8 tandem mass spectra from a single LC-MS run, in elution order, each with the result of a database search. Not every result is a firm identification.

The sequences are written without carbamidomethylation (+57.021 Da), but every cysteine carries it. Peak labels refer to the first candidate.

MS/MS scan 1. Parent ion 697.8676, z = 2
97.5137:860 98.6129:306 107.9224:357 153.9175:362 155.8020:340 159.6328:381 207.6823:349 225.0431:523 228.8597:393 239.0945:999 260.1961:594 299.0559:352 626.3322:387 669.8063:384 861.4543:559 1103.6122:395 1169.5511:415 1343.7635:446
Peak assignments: 260.1961 y2; 861.4543 y8; 1103.6122 y10
Proposed peptide: QYNKSQTVADIK - 90%
Formula: C60H99N17O21; Cleavages seen: 3 of 11

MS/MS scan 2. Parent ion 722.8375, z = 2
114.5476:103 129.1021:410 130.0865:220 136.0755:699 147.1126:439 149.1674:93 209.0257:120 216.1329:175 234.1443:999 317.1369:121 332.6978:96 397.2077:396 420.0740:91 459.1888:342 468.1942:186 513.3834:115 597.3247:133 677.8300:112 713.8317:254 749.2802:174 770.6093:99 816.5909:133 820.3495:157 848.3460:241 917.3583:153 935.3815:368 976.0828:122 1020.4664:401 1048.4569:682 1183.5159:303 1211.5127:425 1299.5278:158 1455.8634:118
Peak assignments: 147.1126 y1; 234.1443 y2; 397.2077 y3; 597.3247 y5; 317.1369 b2; 749.2802 b7; 848.3460 b8; 935.3815 b9; 468.1942 b9^2; 1048.4569 b10; 129.1021 y1-H2O; 130.0865 y1-NH3; 216.1329 y2-H2O; 459.1888 b9-H2O^2; 820.3495 a8; 1020.4664 a10; 713.8317 parent-H2O^2; 136.0755 immonium Y
Proposed peptide: CRGTGCGVSLYSK - 99%
Formula: C58H97N19O20S2; Cleavages seen: 7 of 12

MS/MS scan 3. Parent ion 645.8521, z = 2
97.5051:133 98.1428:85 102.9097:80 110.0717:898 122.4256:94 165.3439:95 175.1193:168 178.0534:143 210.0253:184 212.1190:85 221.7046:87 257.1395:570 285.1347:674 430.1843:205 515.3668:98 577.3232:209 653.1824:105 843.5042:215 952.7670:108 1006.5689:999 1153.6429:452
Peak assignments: 175.1193 y1; 515.3668 y4; 843.5042 y7; 1006.5689 y8; 1153.6429 y9; 577.3232 y9^2; 285.1347 b2; 430.1843 b3-H2O; 257.1395 a2; 110.0717 immonium H
Proposed peptide: HFYAQEKLVR - 99%
Formula: C60H91N17O15; Cleavages seen: 5 of 9

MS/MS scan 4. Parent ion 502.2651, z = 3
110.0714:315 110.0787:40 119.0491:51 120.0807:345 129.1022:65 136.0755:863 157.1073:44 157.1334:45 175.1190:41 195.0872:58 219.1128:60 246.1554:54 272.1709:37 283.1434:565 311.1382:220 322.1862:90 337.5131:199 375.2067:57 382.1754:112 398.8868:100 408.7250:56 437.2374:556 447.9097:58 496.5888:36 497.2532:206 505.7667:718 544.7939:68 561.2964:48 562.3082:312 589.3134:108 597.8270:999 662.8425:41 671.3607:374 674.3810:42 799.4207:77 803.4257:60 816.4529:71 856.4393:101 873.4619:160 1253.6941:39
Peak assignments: 175.1190 y1; 272.1709 y2; 816.4529 y6; 408.7250 y6^2; 873.4619 y7; 437.2374 y7^2; 505.7667 y8^2; 562.3082 y9^2; 375.2067 y9^3; 597.8270 y10^2; 398.8868 y10^3; 671.3607 y11^2; 447.9097 y11^3; 311.1382 b2; 382.1754 b3; 157.1073 y1-H2O; 799.4207 y6-NH3; 856.4393 y7-NH3; 497.2532 y8-NH3^2; 589.3134 y10-NH3^2; 662.8425 y11-NH3^2; 283.1434 a2; 496.5888 parent-NH3^3; 195.0872 int. HG; 219.1128 int. FA; 322.1862 int. ALH; 110.0714 immonium H; 120.0807 immonium F; 136.0755 immonium Y
Proposed peptide: YFALHGPQYRPR - 99%
Formula: C71H101N21O16; Cleavages seen: 8 of 11

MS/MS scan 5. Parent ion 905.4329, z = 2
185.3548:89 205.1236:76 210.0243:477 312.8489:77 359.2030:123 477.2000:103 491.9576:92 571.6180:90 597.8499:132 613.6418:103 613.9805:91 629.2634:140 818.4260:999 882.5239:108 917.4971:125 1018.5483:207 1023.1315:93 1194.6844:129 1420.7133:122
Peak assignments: 359.2030 y3; 818.4260 y7; 917.4971 y8; 1018.5483 y9; 1420.7133 y12; 477.2000 b4
Proposed peptide: YPESWETVPPHQPSR - 90%
Formula: C82H116N22O25; Cleavages seen: 6 of 14

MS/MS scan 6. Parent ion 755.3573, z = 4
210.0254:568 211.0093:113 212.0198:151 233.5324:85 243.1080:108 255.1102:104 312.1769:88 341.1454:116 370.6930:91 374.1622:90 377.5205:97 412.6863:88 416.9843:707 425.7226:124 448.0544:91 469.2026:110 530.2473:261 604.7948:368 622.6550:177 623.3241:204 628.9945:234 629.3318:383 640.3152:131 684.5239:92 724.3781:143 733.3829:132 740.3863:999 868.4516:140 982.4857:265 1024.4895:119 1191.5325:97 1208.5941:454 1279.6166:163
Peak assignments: 312.1769 y2; 530.2473 y4; 740.3863 y6; 370.6930 y6^2; 868.4516 y7; 982.4857 y8; 1208.5941 y10; 604.7948 y10^2; 1279.6166 y11; 640.3152 y11^2; 374.1622 b5; 425.7226 y7-H2O^2; 255.1102 b4-H2O; 243.1080 int. QN; 341.1454 int. PEN; 469.2026 int. PENQ
Proposed peptide: GGSATTAEQKQQNQFYAPENQPISMHR - 90%
Formula: C127H196N40O44S; Cleavages seen: 8 of 26

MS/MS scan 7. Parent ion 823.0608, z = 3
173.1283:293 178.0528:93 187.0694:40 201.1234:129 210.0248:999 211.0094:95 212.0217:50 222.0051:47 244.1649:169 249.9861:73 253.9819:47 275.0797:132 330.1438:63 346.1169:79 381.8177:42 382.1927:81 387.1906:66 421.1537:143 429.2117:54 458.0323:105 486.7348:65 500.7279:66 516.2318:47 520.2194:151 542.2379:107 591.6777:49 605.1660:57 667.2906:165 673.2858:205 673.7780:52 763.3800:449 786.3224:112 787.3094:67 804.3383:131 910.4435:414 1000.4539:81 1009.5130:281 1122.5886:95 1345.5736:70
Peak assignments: 244.1649 y2; 763.3800 y6; 382.1927 y6^2; 910.4435 y7; 1009.5130 y8; 1122.5886 y9; 201.1234 b2; 387.1906 b4; 516.2318 b5; 804.3383 b8; 1000.4539 b10; 1345.5736 b13; 786.3224 b8-H2O; 787.3094 b8-NH3; 173.1283 a2; 187.0694 int. GE; 275.0797 int. CN; 346.1169 int. CNA; 421.1537 int. PYC; 520.2194 int. PYCV; 542.2379 int. PVCNA
Proposed peptide: TVGEESSNPVCNALVFPYCVPK - 90%
Formula: C108H167N27O35S2; Cleavages seen: 10 of 21

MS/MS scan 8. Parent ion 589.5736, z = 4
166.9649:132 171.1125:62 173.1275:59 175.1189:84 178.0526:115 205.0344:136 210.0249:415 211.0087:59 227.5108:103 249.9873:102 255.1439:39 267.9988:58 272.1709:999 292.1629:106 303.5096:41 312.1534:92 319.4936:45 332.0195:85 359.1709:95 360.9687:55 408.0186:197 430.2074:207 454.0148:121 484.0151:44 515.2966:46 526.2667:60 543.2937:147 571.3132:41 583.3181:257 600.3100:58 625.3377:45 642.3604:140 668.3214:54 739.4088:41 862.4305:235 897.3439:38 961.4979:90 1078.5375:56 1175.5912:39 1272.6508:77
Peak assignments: 175.1189 y1; 272.1709 y2; 583.3181 y5; 292.1629 y5^2; 171.1125 b2; 600.3100 b6; 255.1439 y2-NH3; 312.1534 int. DVP; 359.1709 int. PFN; 430.2074 int. PFNA; 543.2937 int. PFNAI; 642.3604 int. PFNAIV
Proposed peptide: AVPFNAIVPPPPSIGTDVPVDPR - 60%

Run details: The study covers Leishmania tarentolae and Trypanosoma cruzi cruzi. The protease used was trypsin. Instrument for these spectra: Q Exactive.